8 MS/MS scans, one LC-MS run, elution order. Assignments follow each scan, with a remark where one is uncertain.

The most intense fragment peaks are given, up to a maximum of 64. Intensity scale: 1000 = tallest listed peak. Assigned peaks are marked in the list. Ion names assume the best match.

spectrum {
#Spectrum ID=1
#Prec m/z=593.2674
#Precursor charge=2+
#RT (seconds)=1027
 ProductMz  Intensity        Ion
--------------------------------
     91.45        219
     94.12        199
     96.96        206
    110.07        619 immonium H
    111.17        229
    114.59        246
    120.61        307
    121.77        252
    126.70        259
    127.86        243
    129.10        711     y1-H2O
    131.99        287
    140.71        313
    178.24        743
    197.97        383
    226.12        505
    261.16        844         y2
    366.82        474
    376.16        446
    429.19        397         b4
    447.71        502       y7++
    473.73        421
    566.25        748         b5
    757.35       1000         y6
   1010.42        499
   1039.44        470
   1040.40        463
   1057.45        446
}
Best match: AGYHHE[+14.0157]SENK
Probability correct: 45%
Alternative assignments: AGYHHESE[+14.0157]NK (confidence 45%)
The doubt is over which residue is modified.
Observed mass: 1184.520 Da

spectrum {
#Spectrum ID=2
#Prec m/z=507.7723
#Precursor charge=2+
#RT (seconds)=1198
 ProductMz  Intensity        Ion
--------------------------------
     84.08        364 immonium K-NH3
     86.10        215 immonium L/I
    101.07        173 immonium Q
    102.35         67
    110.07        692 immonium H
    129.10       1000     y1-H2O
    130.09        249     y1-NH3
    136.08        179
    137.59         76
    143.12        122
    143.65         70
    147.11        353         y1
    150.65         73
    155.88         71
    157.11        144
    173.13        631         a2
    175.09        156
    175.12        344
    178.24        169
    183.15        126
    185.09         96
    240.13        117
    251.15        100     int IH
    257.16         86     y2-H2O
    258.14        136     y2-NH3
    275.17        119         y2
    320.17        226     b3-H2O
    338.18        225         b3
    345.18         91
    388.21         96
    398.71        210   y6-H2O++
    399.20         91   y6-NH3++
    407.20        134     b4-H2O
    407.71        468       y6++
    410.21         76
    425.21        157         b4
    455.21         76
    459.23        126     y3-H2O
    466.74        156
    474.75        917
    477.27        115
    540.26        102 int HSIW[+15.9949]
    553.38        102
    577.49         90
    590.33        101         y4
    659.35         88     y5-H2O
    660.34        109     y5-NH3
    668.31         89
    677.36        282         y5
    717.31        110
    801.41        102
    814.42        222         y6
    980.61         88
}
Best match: SIHSIW[+15.9949]QK
Probability correct: 75%
Alternative assignments: none found
Observed mass: 1013.530 Da

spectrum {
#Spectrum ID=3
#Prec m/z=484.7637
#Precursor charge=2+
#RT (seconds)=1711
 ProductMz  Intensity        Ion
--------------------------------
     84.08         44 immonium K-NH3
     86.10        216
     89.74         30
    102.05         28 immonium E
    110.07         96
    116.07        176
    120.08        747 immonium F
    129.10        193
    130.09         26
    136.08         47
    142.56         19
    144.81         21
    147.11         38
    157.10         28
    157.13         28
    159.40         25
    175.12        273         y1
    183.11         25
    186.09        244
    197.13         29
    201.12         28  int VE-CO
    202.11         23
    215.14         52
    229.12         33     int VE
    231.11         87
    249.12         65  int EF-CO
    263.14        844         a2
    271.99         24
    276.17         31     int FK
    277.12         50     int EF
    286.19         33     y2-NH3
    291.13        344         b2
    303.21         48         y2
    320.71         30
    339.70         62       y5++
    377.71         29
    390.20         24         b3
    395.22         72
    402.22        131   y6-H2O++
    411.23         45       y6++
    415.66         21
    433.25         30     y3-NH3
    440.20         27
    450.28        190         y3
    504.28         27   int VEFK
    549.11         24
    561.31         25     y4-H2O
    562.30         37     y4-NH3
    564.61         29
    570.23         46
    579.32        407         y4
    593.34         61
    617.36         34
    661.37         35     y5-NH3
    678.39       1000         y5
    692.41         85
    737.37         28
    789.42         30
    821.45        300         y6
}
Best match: FE[+14.0157]VEFKR
Probability correct: 90%
Alternative assignments: none found
Molecular formula: C46H69N11O12 | Calculated monoisotopic mass: 967.5127 Da | Mass error: +0.1 ppm | Observed mass: 967.513 Da | Residues the ladder does not order: none

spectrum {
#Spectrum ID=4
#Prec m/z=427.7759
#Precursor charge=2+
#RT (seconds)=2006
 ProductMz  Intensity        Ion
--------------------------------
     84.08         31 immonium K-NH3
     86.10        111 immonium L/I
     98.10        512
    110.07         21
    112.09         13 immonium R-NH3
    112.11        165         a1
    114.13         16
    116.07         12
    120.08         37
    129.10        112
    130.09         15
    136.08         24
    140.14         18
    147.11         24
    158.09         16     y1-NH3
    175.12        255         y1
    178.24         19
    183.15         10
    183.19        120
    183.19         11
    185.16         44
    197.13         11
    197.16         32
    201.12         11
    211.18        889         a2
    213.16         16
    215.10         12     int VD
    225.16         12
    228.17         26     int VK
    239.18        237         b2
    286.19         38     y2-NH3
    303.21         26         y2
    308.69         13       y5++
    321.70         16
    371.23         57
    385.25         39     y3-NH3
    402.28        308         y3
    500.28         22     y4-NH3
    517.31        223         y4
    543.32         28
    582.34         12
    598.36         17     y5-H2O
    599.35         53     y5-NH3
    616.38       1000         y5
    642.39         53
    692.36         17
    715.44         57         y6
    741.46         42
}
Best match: [+26.0157]-IVVDVKR
Probability correct: 35%
Alternative assignments: none found
Observed mass: 853.537 Da

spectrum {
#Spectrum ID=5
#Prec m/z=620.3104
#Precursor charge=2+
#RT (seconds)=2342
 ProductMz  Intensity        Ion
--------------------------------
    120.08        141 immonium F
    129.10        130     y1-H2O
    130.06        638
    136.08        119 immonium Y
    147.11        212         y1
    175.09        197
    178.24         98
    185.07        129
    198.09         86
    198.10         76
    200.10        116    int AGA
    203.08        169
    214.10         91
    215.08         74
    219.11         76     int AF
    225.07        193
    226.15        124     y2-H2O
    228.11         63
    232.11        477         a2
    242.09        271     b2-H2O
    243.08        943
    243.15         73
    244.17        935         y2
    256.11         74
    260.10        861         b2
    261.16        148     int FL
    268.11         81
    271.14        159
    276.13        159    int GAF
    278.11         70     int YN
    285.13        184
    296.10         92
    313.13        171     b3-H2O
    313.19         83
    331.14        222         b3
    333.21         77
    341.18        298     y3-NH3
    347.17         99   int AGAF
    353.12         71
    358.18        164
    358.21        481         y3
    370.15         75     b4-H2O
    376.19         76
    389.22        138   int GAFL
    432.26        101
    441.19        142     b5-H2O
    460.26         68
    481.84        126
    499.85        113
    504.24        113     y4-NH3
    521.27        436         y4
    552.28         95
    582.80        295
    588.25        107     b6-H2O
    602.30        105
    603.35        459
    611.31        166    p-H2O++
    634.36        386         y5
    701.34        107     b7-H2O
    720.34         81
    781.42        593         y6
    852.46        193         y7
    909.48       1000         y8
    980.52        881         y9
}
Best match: GW[+15.9949]AGAFLYNPK
Probability correct: 75%
Alternative assignments: none found
Observed mass: 1238.606 Da

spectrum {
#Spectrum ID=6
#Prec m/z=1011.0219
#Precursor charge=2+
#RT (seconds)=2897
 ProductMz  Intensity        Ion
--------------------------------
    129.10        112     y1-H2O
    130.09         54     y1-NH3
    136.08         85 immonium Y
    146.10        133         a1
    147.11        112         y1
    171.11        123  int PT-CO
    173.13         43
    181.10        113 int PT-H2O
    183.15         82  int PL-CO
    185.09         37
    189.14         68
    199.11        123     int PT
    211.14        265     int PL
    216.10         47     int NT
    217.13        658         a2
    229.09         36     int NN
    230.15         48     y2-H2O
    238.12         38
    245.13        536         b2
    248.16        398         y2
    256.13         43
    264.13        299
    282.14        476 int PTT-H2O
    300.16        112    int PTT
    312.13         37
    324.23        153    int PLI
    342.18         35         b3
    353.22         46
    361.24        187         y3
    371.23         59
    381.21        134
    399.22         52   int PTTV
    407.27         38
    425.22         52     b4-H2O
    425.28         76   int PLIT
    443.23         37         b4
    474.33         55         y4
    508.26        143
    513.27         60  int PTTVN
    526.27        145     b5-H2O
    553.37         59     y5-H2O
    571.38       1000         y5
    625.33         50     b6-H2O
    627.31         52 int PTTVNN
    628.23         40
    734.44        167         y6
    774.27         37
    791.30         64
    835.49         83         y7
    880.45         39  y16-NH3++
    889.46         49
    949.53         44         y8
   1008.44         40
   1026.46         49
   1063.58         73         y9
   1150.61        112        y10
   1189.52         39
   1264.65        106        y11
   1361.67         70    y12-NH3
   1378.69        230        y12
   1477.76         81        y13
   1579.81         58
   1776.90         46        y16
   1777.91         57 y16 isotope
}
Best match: [+26.0157]-FAPTTVNNSNNTYPLITK
Probability correct: 85%
Alternative assignments: none found
Calculated monoisotopic mass: 2020.0266 Da | Mass error: +1.3 ppm | Observed mass: 2020.029 Da | Residues the ladder does not order: F1-A2

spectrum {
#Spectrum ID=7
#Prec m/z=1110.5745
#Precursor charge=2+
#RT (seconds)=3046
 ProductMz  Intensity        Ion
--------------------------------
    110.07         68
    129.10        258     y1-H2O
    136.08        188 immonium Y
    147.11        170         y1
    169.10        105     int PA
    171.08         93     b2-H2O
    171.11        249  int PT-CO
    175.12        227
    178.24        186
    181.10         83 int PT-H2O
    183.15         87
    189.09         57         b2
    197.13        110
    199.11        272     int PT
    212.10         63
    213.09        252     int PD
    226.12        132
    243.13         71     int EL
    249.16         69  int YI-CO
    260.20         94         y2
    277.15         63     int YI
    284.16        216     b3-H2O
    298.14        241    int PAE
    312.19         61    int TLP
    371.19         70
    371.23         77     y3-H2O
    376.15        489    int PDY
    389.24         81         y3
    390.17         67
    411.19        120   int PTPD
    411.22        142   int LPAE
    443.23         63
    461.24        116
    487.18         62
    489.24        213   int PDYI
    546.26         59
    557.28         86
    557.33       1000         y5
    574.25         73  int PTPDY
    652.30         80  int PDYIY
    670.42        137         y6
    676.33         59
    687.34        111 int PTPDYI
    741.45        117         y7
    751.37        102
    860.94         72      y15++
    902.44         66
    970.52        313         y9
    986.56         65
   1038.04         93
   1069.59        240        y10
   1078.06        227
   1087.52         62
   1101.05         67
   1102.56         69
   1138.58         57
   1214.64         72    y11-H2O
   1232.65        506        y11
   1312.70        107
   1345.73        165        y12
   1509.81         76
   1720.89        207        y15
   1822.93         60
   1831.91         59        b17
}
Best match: STLPTPDYIYVNDALPAELK
Probability correct: 99%
Alternative assignments: none found
Molecular formula: C102H158N22O33 | Calculated monoisotopic mass: 2219.1362 Da | Mass error: -0.8 ppm | Observed mass: 2219.134 Da | Residues the ladder does not order: S1-T2, L3-T5, P6-Y8, N12-D13, P16-A17

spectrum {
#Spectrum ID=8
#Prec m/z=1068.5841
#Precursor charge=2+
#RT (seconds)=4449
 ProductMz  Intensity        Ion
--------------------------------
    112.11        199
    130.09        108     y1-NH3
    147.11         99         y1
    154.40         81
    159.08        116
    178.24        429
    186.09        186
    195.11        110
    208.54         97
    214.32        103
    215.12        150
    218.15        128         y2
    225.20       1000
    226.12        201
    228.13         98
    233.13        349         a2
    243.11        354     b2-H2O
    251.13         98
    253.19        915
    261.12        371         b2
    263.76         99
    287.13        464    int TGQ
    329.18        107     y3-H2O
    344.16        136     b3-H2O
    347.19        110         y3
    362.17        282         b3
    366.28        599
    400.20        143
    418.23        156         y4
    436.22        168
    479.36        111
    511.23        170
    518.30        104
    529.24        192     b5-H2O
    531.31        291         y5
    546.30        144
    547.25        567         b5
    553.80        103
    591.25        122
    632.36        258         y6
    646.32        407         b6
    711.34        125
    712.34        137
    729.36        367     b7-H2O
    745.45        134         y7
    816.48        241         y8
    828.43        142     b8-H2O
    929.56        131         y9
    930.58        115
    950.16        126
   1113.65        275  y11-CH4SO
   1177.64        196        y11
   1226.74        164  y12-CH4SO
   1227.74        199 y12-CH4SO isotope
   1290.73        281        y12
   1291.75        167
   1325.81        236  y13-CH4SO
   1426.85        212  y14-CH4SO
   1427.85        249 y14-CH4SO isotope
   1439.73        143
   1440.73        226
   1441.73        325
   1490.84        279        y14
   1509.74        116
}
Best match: [+42.0106]-AFTGQVTVLTM[+15.9949]LALTLAEAK
Probability correct: 90%
Alternative assignments: none found
Molecular formula: C96H162N22O30S | Calculated monoisotopic mass: 2135.1548 Da | Mass error: -0.5 ppm | Observed mass: 2135.154 Da | Residues the ladder does not order: A1-F2, G4-Q5, T7-V8, T10-M11

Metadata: The sample derives from Prevotella intermedia ATCC 25611 = DSM 20706. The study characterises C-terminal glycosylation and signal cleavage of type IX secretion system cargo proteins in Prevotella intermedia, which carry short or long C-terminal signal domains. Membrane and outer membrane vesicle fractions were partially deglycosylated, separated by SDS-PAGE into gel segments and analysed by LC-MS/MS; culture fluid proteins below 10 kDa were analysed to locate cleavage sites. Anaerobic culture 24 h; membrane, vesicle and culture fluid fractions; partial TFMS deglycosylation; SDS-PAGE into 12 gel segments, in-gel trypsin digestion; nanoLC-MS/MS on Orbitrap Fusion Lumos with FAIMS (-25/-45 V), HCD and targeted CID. Sample conditions: strain: ATCC 25611; medium: brain-heart infusion and tryptic soy broth with hemin, vitamin K and cysteine; time: 24 h growth. enzyme=trypsin. Measurements were performed with Orbitrap Fusion Lumos as the instrument.